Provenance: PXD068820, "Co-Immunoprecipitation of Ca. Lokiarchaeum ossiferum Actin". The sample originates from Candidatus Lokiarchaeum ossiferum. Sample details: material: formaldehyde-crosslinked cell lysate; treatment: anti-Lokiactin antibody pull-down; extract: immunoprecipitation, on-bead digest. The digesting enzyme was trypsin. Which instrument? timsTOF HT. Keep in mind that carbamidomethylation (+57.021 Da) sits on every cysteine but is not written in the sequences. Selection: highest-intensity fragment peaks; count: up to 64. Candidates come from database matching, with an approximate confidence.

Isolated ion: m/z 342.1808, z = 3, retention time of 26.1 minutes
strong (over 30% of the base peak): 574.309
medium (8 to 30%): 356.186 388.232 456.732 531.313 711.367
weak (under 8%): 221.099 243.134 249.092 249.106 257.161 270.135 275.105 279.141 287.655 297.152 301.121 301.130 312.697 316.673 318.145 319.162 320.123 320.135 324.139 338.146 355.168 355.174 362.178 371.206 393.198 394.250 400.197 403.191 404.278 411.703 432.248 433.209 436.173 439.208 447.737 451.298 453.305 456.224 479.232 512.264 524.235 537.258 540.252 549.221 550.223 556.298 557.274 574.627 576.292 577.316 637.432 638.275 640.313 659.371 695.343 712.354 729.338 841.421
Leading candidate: LAEHWNVR
Match confidence: 0.98
Modifications: none
Theoretical neutral mass: 1023.5250 Da
Error: -4.3 ppm
Matched intensity: 58%
Bond coverage: 4 of 7
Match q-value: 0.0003
Protein's organism: Candidatus Lokiarchaeum
Measured neutral mass: 1023.521 Da
Order taken from the database: A2-E3, N6-R8
Marked peaks:
257.161  y2-NH3+
279.141  y4-NH3++
287.655  y4++
301.130  int WN
319.162  b5++
320.135  int AEH-H2O
338.146  int AEH
356.186  y5++
371.206  y3-NH3+
388.232  y3+
400.197  int WNV
411.703  y6-H2O++
456.224  y7++
537.258  int HWNV
556.298  y4-H2O+
557.274  y4-NH3+
574.309  y4+
711.367  y5+